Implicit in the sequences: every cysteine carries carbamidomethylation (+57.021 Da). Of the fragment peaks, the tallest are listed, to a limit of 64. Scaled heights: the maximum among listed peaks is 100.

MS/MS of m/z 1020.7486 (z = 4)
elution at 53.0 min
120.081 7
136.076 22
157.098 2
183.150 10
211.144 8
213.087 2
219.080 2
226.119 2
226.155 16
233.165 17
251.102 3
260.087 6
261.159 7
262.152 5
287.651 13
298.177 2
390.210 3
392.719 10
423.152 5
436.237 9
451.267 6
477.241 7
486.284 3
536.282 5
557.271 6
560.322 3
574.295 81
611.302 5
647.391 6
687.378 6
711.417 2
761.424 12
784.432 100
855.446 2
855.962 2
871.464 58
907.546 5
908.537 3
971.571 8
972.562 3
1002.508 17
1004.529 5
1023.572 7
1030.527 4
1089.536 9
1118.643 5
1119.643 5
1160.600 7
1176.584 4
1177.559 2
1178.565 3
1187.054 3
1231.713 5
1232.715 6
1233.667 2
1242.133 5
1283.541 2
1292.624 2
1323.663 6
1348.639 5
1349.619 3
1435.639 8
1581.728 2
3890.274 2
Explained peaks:
262.152	y2 +SR
390.210	y3 +Q
477.241	y4 +S
574.295	y5 +P
287.651	y5^2+
687.378	y6 +L
784.432	y7 +P
392.719	y7^2+
871.464	y8 +S
436.237	y8^2+
1002.508	y9 +M
1089.536	y10 +S
1176.584	y11 +S
1435.639	y14 +SGD
261.159	b2 +FI
711.417	b6
907.546	b8 +PV
1118.643	b10 +NP
1231.713	b11 +L
557.271	y5-17
233.165	a2
183.150	int IP-28
211.144	int IP
213.087	int PD
219.080	int SM
226.119	int PQ
226.155	int PK
251.102	int YS
260.087	int SGD
298.177	int SPL
423.152	int YSGD
451.267	int PKPQ
536.282	int PQPVN
611.302	int PDLGLD
647.391	int PKPQPV
120.081	immonium F
136.076	immonium Y
1119.643	b10 isotope
1232.715	b11 isotope
Candidate peptides:
#1 FIPKPQPVNPLFQDSPDLGLDYYSGDSSMSPLPSQSR (90%)
Mods: none
Theoretical neutral mass: 4078.9622 Da
Mass error: +0.7 ppm
Share of listed intensity explained: 83%
Bonds covered: 16 of 36
Source protein: Transcription factor Gibbin (AHDC1, Q5TGY3)
Protein positions: 1295-1331
Observed mass: 4078.965 Da

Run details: Sampled organism(s): Homo sapiens. Digestion of the proteins employed trypsin. The method of fragmentation was HCD.